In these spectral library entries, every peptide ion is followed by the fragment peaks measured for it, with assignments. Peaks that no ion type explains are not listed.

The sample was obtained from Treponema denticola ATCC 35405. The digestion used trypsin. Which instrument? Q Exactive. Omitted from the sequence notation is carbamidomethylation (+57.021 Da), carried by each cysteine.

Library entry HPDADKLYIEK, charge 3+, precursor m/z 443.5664
646.294(7) [b(6)-H2O], 552.304(15) [y(4)], 536.209(7) [b(5)], 527.243(7) [int PDADK], 518.201(12) [b(5)-H2O],
421.183(6) [b(4)], 406.199(4) [int YIE], 403.172(4) [b(4)-H2O], 399.149(18) [int PDAD], 389.241(13) [y(3)],
380.194(6) [b(7)-H2O++], 350.145(4) [b(3)], 332.135(26) [b(3)-H2O], 284.125(8) [int PDA], 276.155(23) [y(2)],
258.145(38) [y(2)-H2O], 235.119(35) [b(2)], 147.113(39) [y(1)], 136.076(50) [Y immonium], 130.086(41) [y(1)-NH3],
129.102(100) [y(1)-H2O]
Reliability: 99%

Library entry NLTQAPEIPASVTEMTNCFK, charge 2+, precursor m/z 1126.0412
1723.802(30) [y(15)], 1384.622(83) [y(12)], 1367.603(12) [y(12)-NH3], 1366.615(8) [y(12)-H2O], 1216.532(14) [y(10)],
1129.502(9) [y(9)], 1030.431(31) [y(8)], 929.384(16) [y(7)], 800.342(34) [y(6)], 669.301(34) [y(5)],
585.287(15) [int PASVTE], 568.253(23) [y(4)], 528.277(46) [b(5)], 511.249(22) [b(5)-NH3], 510.269(14) [b(5)-H2O],
457.241(13) [b(4)], 456.247(8) [int PASVT], 454.213(26) [y(3)], 439.230(23) [b(4)-H2O], 355.197(20) [int PASV],
340.186(41) [int PEI], 329.181(28) [b(3)], 311.171(67) [b(3)-H2O], 301.150(41) [int TQA], 298.140(23) [int APE],
294.181(12) [y(2)], 256.129(15) [int PAS], 238.118(11) [int PAS-H2O], 230.113(64) [int TQ], 228.134(100) [b(2)],
227.102(83) [int PE], 215.139(8) [int LT], 212.102(19) [int TQ-H2O], 211.107(14) [b(2)-NH3], 200.139(93) [a(2)],
200.103(18) [int QA], 199.107(16) [int PE-CO], 169.097(15) [int AP], 141.102(10) [int AP-CO], 129.102(8) [y(1)-H2O]
Reliability: 99%

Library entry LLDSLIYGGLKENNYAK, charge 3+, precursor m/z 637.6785
1256.621(27) [y(11)], 1093.563(23) [y(10)], 866.433(11) [y(7)], 738.342(10) [y(6)], 628.816(12) [y(11)++],
609.296(11) [y(5)], 429.237(11) [b(4)], 316.150(47) [int LDS], 298.140(69) [int LDS-H2O], 278.114(11) [int YGG],
228.134(13) [int GGL], 227.175(23) [b(2)], 218.150(13) [y(2)], 201.123(23) [y(2)-NH3], 200.139(21) [y(2)-H2O],
199.180(100) [a(2)], 147.113(37) [y(1)], 136.076(59) [Y immonium], 130.086(24) [y(1)-NH3], 129.102(98) [y(1)-H2O]
Reliability: 99%

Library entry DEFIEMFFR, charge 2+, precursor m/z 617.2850
989.492(16) [y(7)], 842.422(28) [y(6)], 825.396(2) [y(6)-NH3], 729.338(50) [y(5)], 711.328(7) [y(5)-H2O],
600.296(28) [y(4)], 583.270(3) [y(4)-NH3], 521.239(3) [int FIEM], 469.256(9) [y(3)], 452.230(9) [y(3)-NH3],
408.159(4) [int EMF], 392.145(9) [b(3)], 390.201(6) [int EFI], 390.146(3) [int EMF-H2O], 374.173(4) [int IEM],
374.130(2) [b(3)-H2O], 322.187(9) [y(2)], 305.160(15) [y(2)-NH3], 295.144(4) [int FF], 279.117(4) [int MF],
267.149(6) [int FF-CO], 261.159(7) [int FI], 261.090(10) [int EM], 251.121(5) [int MF-CO], 245.076(80) [b(2)],
243.133(10) [int IE], 233.164(23) [int FI-CO], 233.096(4) [int EM-CO], 227.066(2) [b(2)-H2O], 217.082(59) [a(2)],
215.139(4) [int IE-CO], 175.119(25) [y(1)], 158.093(7) [y(1)-NH3], 120.081(100) [F immonium]
Reliability: 99%

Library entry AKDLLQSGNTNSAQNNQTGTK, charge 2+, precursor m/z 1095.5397
1762.825(7) [y(17)], 1649.747(22) [y(16)], 1632.715(36) [y(16)-NH3], 1521.685(63) [y(15)], 1504.667(32) [y(15)-NH3],
1503.681(12) [y(15)-H2O], 1434.658(37) [y(14)], 1417.616(11) [y(14)-NH3], 1300.636(7) [b(13)], 1263.594(17) [y(12)],
1162.541(24) [y(11)], 1087.031(7) [precursor-NH3++], 1048.503(25) [y(10)], 961.472(28) [y(9)], 890.431(27) [y(8)],
873.410(29) [y(8)-NH3], 872.421(7) [y(8)-H2O], 762.374(57) [y(7)], 745.346(7) [y(7)-NH3], 669.393(13) [b(6)],
652.369(12) [b(6)-NH3], 648.334(39) [y(6)], 541.335(30) [b(5)], 534.289(16) [y(5)], 517.261(13) [y(5)-NH3],
513.341(31) [a(5)], 470.296(19) [int KDLL], 428.249(47) [b(4)], 410.240(11) [b(4)-H2O], 406.230(63) [y(4)],
400.255(23) [a(4)], 388.219(12) [y(4)-H2O], 342.201(34) [int DLL], 315.166(63) [b(3)], 305.182(40) [y(3)],
297.156(17) [b(3)-H2O], 248.160(11) [y(2)], 242.150(7) [int LQ], 229.118(42) [int DL], 201.124(25) [int DL-CO],
200.139(35) [b(2)], 147.113(22) [y(1)], 129.102(100) [y(1)-H2O]
Reliability: 99%